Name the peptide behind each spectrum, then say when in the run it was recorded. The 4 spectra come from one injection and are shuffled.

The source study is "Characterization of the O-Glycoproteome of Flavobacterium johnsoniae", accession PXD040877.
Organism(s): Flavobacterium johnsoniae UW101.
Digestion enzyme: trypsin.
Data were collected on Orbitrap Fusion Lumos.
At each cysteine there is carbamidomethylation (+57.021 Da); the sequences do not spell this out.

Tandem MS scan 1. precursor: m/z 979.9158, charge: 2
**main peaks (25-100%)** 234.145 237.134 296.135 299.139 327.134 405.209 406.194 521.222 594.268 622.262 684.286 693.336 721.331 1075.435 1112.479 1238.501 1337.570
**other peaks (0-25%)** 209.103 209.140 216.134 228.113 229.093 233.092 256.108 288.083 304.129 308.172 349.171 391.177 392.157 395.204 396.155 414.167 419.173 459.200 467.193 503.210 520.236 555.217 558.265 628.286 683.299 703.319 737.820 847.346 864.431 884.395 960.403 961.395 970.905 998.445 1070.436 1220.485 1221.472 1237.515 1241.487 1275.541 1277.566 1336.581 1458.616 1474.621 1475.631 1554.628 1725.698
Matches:
1) YYSAHVYNNYYDGN(deam)SK (prob. 99%)
Marked peaks:
y2 +SK: 234.145
y3 +N(deam): 349.171
y4 +G: 406.194
y5 +D: 521.222
y6 +Y: 684.286
y7 +Y: 847.346
y8 +N: 961.395
y9 +N: 1075.435
y10 +Y: 1238.501
y11 +V: 1337.570
y12 +H: 1474.621
y12++: 737.820
b2 +YY: 327.134
b3 +S: 414.167
b5 +AH: 622.262
b6 +V: 721.331
b7 +Y: 884.395
b8 +N: 998.445
b9 +N: 1112.479
b10 +Y: 1275.541
b14: 1725.698
y2-H2O: 216.134
y5-H2O: 503.210
y10-H2O: 1220.485
y10-NH3: 1221.472
b3-H2O: 396.155
b4-H2O: 467.193
b6-H2O: 703.319
a2: 299.139
a5: 594.268
a6: 693.336
parent-H2O++: 970.905
internal-AH: 209.103
internal-HV-CO: 209.140
internal-NN: 229.093
internal-HV: 237.134
internal-DGN(deam): 288.083
internal-SAH: 296.135
internal-AHV: 308.172
internal-YNN: 392.157
internal-SAHV: 395.204
internal-YSAH: 459.200
internal-YNNY: 555.217
y12 isotope: 1475.631
RT (min): 25.7

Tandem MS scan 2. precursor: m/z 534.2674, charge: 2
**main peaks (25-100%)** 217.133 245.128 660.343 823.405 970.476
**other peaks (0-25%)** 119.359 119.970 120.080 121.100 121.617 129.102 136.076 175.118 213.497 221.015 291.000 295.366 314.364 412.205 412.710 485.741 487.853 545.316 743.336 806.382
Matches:
1) PFYDQNKR (prob. 99%)
Marked peaks:
y1 +R: 175.118
y4 +QNK: 545.316
y5 +D: 660.343
y6 +Y: 823.405
y6++: 412.205
y7 +F: 970.476
y7++: 485.741
b2 +PF: 245.128
y6-NH3: 806.382
a2: 217.133
imm F: 120.080
imm Y: 136.076
RT (min): 19.7

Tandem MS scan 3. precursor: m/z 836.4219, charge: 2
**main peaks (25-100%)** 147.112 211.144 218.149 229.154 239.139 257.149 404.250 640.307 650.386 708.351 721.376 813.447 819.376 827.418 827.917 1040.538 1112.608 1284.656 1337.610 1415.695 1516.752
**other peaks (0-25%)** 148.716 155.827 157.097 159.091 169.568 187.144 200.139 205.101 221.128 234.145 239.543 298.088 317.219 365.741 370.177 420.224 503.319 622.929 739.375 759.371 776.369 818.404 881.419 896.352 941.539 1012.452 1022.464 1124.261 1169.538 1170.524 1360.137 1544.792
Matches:
1) (ac)-LTMGDGNKYFVSVAK (prob. 85%)
2) something unlisted (prob. 15%)
Marked peaks:
y1 +K: 147.112
y2 +A: 218.149
y3 +V: 317.219
y4 +S: 404.250
y5 +V: 503.319
y6 +F: 650.386
y7 +Y: 813.447
y8 +K: 941.539
y10 +GN: 1112.608
y12 +GD: 1284.656
y13 +M: 1415.695
y13++: 708.351
y14 +T: 1516.752
b2 +(ac)-LT: 257.149
b9: 1022.464
b10 +F: 1169.538
y2-H2O: 200.139
b2-H2O: 239.139
b3-H2O: 370.177
b12-H2O: 1337.610
a2: 229.154
parent-H2O++: 827.418
parent-NH3++: 827.917
RT (min): 35.6

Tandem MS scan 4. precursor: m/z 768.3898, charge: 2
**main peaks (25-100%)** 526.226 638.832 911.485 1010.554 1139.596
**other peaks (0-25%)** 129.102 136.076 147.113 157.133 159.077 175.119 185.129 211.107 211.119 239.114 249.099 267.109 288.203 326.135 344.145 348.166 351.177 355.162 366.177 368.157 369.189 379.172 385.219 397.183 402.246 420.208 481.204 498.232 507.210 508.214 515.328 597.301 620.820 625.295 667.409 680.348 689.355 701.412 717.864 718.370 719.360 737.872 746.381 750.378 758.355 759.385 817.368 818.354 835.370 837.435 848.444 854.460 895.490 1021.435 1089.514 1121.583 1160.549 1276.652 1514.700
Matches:
1) TGTHEVGH(ox)WLNLR (prob. 90%)
Marked peaks:
y1 +R: 175.119
y2 +L: 288.203
y3 +N: 402.246
y4 +L: 515.328
y5 +W: 701.412
y6 +H(ox): 854.460
y7 +G: 911.485
y8 +V: 1010.554
y9 +E: 1139.596
y10 +H: 1276.652
y10++: 638.832
y11++ +T: 689.355
y12++ +G: 717.864
b2 +TG: 159.077
b4 +TH: 397.183
b5 +E: 526.226
b6 +V: 625.295
b8 +GH(ox): 835.370
y3-NH3: 385.219
y6-NH3: 837.435
y9-H2O: 1121.583
y11-H2O++: 680.348
b4-H2O: 379.172
b5-H2O: 508.214
a4: 369.189
a5: 498.232
a6: 597.301
parent-H2O++: 759.385
internal-TH-CO: 211.119
internal-TH: 239.114
internal-HE-H2O: 249.099
internal-HE: 267.109
internal-HEV-H2O: 348.166
internal-HEV: 366.177
internal-THE: 368.157
y12++ isotope: 718.370
RT (min): 31.6